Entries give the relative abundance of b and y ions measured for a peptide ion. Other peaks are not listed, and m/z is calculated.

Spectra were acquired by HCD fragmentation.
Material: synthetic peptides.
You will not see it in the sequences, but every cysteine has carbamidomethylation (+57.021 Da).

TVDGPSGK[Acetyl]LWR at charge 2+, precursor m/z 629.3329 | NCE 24
175.12	8	y1
201.12	43	b2
316.15	13	b3
361.20	12	y2
373.17	7	b4
443.25	20	y7++
471.76	13	y8++
474.28	8	y3
529.27	42	y9++
578.81	4	y10++
644.39	4	y4
701.41	12	y5
784.38	2	b8
788.44	6	y6
885.49	30	y7
897.47	2	b9
942.52	31	y8
1057.54	100	y9
1083.55	1	b10

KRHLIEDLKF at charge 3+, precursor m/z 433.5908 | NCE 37
166.09	90	y1
211.63	17	b3++
268.18	63	b4++
285.20	20	b2
294.18	40	y2
324.72	20	b5++
389.24	17	b6++
407.27	13	y3
422.26	30	b3
446.75	50	b7++
503.30	3	b8++
535.35	50	b4
648.43	17	b5
651.33	10	y5
764.42	13	y6
777.47	13	b6
892.50	100	b7
1005.58	7	b8

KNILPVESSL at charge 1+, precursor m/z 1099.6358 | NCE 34
132.10	1	y1
219.13	9	y2
243.15	17	b2
306.17	3	y3
356.23	39	b3
435.21	10	y4
469.31	65	b4
534.28	2	y5
566.37	6	b5
631.33	100	y6
665.43	14	b6
744.41	18	y7
794.48	12	b7
881.51	6	b8
968.54	4	b9

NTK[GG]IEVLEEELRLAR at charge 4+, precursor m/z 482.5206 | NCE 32
175.12	11	y1
216.10	4	b2
314.72	9	y5++
359.24	4	y3
379.24	7	y6++
443.76	27	y7++
458.24	8	b3
508.28	77	y8++
564.82	100	y9++
571.32	9	b4
614.36	42	y10++
678.88	32	y11++
700.36	8	b5
735.42	13	y12++
799.43	3	b6

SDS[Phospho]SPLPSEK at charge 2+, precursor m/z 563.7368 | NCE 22
147.11	10	y1
203.07	27	b2
276.16	4	y2
335.69	6	y6++
363.19	10	y3
370.06	8	b3
457.10	3	b4
460.24	100	y4
462.71	3	y8++
520.22	4	y9++
573.32	8	y5
667.23	19	b6
670.38	72	y6
757.41	17	y7
924.41	20	y8

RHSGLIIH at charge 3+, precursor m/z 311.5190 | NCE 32
147.59	28	b2++
156.08	100	y1
191.10	9	b3++
219.61	6	b4++
269.16	21	y2
276.16	2	b5++
294.17	23	b2
381.20	2	b3
382.24	5	y3
438.22	23	b4
551.30	22	b5
664.39	3	b6

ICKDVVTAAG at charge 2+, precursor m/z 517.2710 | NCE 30
147.08	100	y2
218.11	21	y3
274.12	24	b2
319.16	16	y4
358.19	3	b6++
380.71	10	y8++
402.22	4	b3
408.72	17	b7++
444.24	59	b8++
479.75	17	b9++
616.31	23	b5
715.38	32	b6
760.42	17	y8
816.43	25	b7
887.47	50	b8
920.45	17	y9

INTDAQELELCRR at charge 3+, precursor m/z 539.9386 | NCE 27
175.12	1	y1
228.13	15	b2
329.18	2	b3
423.73	2	y6++
488.26	2	y7++
552.28	6	y8++
587.80	26	y9++
604.33	1	y4
645.32	22	y10++
695.84	100	y11++
752.86	90	y12++

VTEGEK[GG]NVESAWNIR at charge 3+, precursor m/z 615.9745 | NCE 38
175.12	25	y1
201.12	27	b2
288.20	9	y2
387.19	2	b4
402.25	27	y3
516.23	1	b5
588.33	41	y4
594.28	1	b10++
659.36	30	y5
665.85	2	y10++
730.37	3	y11++
746.39	100	y6
758.37	4	b6
872.41	5	b7
875.44	80	y7
974.51	26	y8
1088.55	30	y9
1330.69	3	y10

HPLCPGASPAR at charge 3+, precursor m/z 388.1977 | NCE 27
172.11	22	y3++
175.12	24	y1
215.62	8	y4++
235.12	26	b2
246.16	10	y2
254.62	11	b4++
303.15	11	b5++
328.18	29	y7++
331.66	10	b6++
343.21	44	y3
348.20	22	b3
430.24	76	y4
501.28	52	y5
508.23	100	b4
558.30	49	y6
655.35	25	y7
662.31	24	b6
733.35	9	b7

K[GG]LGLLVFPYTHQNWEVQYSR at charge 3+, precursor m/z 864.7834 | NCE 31
175.12	15	y1
356.23	28	b2
413.25	13	b3
526.33	15	b4
553.27	17	y4
639.42	17	b5
652.34	23	y5
673.82	22	y10++
724.34	18	y11++
738.49	18	b6
781.38	27	y6
854.40	100	y13++
927.93	73	y14++
967.46	24	y7
977.47	16	y15++
1034.01	24	y16++
1081.51	37	y8
1090.55	13	y17++
1119.06	39	y18++
1209.56	36	y9
1346.62	32	y10
1447.67	22	y11
1707.79	45	y13
1854.86	12	y14